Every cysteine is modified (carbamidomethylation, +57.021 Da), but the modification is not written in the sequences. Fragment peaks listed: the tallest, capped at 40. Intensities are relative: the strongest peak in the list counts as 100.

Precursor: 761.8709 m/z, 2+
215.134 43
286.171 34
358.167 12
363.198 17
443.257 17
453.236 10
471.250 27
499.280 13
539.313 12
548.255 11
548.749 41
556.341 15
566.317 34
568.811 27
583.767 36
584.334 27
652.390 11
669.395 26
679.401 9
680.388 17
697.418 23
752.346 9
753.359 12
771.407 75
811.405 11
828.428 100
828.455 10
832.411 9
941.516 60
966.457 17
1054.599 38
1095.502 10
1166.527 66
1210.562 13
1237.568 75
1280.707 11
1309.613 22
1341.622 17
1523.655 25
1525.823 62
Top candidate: AFEEKFDVEAAAPV (moderate, 70%); or anything else (very low, 30%)
Annotated peaks: 1237.568 is b11, 1166.527 is b10, 583.767 is b10^2+, 286.171 is y3, 966.457 is b8, 753.359 is precursor-NH3^2+, 548.255 is b9^2+, 1095.502 is b9

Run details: Cleavage enzyme: trypsin.